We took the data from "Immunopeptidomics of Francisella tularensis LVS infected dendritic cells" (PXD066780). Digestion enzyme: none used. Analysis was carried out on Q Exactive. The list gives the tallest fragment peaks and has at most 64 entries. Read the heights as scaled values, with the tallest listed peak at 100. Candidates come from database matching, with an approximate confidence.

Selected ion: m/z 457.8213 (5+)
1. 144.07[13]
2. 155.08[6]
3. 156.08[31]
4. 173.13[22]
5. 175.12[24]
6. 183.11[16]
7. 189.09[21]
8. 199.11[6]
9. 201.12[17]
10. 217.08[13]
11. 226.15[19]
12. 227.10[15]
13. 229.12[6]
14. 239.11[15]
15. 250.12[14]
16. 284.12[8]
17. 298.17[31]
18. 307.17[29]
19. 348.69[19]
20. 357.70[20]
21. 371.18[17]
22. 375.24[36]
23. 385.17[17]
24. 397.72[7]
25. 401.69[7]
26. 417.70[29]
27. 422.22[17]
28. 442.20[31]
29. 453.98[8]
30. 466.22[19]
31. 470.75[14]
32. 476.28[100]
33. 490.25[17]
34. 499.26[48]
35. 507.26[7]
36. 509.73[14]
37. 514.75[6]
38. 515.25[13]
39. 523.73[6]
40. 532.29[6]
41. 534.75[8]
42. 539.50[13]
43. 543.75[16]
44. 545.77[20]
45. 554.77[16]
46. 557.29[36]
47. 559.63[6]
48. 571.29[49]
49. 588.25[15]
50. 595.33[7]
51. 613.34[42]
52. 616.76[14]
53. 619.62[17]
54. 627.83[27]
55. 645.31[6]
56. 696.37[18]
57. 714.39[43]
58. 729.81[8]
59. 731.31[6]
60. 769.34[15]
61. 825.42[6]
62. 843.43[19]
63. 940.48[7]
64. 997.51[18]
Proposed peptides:
#1 LDTVC(+57.02)RHNYEGPETHTSLR | near certain, 99%
PTMs: carbamidomethylation on C5 | Chemical formula: C95H149N31O33S | Calculated monoisotopic mass: 2284.0655 Da | Mass error: +2.0 ppm | Intensity explained: 57% | Bonds covered: 11 of 18 | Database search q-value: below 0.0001 | Neutral mass: 2284.070 Da | Residues the ladder does not order: L1-D2, T3-V4, C5-N8, Y9-E10, S17-L18
Fragment matches:
1. 144.07[13] ?
2. 155.08[6] internal GP
3. 156.08[31] ?
4. 173.13[22] ?
5. 175.12[24] y1+
6. 183.11[16] ?
7. 189.09[21] internal TS
8. 199.11[6] internal PE-CO
9. 201.12[17] a2+
10. 217.08[13] internal DT
11. 226.15[19] ?
12. 227.10[15] internal PE
13. 229.12[6] b2+
14. 239.11[15] internal TH
15. 250.12[14] ?
16. 284.12[8] internal EGP
17. 298.17[31] y5-H2O++
18. 307.17[29] y5++
19. 348.69[19] y6-H2O++
20. 357.70[20] y6++
21. 371.18[17] ?
22. 375.24[36] y3+
23. 385.17[17] internal GPET
24. 397.72[7] ?
25. 401.69[7] ?
26. 417.70[29] ?
27. 422.22[17] y7++
28. 442.20[31] ?
29. 453.98[8] ?
30. 466.22[19] ?
31. 470.75[14] y8++
32. 476.28[100] y4+
33. 490.25[17] y9-H2O++
34. 499.26[48] y9++
35. 507.26[7] ?
36. 509.73[14] ?
37. 514.75[6] ?
38. 515.25[13] ?
39. 523.73[6] ?
40. 532.29[6] ?
41. 534.75[8] ?
42. 539.50[13] ?
43. 543.75[16] ?
44. 545.77[20] ?
45. 554.77[16] y10-H2O++
46. 557.29[36] ?
47. 559.63[6] ?
48. 571.29[49] ?
49. 588.25[15] ?
50. 595.33[7] y5-H2O+
51. 613.34[42] y5+
52. 616.76[14] ?
53. 619.62[17] y15+++
54. 627.83[27] ?
55. 645.31[6] y11++
56. 696.37[18] y6-H2O+
57. 714.39[43] y6+
58. 729.81[8] ?
59. 731.31[6] ?
60. 769.34[15] ?
61. 825.42[6] y7-H2O+
62. 843.43[19] y7+
63. 940.48[7] y8+
64. 997.51[18] y9+